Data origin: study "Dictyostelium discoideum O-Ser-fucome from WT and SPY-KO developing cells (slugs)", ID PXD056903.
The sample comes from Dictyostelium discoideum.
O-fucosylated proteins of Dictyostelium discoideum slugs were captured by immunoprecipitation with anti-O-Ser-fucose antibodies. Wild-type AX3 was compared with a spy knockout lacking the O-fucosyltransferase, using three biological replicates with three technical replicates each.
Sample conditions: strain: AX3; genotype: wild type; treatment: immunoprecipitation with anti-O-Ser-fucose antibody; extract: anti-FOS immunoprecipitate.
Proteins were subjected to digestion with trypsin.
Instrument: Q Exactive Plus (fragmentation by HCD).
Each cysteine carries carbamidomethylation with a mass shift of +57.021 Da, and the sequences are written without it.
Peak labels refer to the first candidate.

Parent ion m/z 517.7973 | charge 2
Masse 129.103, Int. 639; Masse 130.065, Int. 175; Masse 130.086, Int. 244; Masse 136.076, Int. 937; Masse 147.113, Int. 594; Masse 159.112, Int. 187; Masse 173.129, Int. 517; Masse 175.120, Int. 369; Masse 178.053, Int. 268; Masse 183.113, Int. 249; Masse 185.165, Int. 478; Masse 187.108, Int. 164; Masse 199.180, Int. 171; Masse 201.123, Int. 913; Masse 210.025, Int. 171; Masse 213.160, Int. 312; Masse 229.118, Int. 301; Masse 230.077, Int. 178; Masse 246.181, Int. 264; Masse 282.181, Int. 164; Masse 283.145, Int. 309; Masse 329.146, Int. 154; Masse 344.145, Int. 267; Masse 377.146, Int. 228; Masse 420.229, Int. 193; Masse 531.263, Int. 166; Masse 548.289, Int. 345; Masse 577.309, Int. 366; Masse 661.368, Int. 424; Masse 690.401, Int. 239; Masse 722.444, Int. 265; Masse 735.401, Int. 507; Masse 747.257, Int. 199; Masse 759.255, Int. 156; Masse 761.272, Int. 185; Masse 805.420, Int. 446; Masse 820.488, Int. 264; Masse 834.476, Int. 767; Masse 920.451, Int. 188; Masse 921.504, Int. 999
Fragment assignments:
147.113: y1 +K
246.181: y2 +V
735.401: y6
834.476: y7 +V
921.504: y8 +S
201.123: b2 +IS
129.103: y1-H2O
130.086: y1-NH3
183.113: b2-H2O
282.181: b3-H2O
173.129: a2
329.146: int. VND
377.146: int. NDF
Potential peptides:
1. ISVNDFIVK 99%
Modified residues: none
Molecular formula: C48H79N11O14
Error: -0.7 ppm
Intensity explained: 45%
Cleavages seen: 5 of 8
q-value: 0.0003
Source protein: Dihydrolipoyllysine-residue acetyltransferase component of pyruvate dehydrogenase complex, mitochondrial (pdhC, P36413)
Location: 461-469
Organism: Dictyostelium discoideum
Precursor neutral mass: 1033.580 Da
Order taken from the database: N4-I7